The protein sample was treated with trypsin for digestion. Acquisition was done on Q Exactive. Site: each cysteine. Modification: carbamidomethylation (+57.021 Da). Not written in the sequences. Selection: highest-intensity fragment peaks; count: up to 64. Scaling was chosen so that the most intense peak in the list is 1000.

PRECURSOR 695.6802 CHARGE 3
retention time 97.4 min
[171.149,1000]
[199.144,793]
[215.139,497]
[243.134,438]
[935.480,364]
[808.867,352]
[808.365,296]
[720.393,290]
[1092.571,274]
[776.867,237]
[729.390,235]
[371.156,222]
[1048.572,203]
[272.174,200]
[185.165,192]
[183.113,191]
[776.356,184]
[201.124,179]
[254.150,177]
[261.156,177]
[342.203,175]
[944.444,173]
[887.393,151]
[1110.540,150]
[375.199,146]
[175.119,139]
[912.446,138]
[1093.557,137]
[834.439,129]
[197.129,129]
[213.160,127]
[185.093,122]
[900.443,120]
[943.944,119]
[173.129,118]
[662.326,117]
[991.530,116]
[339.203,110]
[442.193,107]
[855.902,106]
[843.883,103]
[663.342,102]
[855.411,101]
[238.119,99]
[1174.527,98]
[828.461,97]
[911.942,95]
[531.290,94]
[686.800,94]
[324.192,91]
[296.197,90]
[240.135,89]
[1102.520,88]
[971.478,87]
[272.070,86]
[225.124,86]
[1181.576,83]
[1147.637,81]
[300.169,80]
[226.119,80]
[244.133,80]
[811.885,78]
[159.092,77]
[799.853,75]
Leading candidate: VVISAPSADAPM[Oxidation]FVMGVNNK and a sodium ion in place of a proton (+21.982 Da), position not fixed by the fragments
Confidence: long shot, 35%
Other possibilities: other, likely, 65%
Measured neutral mass: 2084.019 Da
Ion assignments: 171.15 [a2], 199.14 [b2], 808.87 [y15^2 13C], 808.37 [y15^2], 261.16 [y2], 944.44 [y18^2 13C], 887.39 [y17^2], 375.20 [y3], 912.45 [y18-CH4SO^2 13C], 943.94 [y18^2], 662.33 [y6], 843.88 [y16^2], 911.94 [y18-CH4SO^2], 531.29 [y5], 244.13 [y2-NH3], 811.89 [y16-CH4SO^2], 799.85 [y15-NH3^2]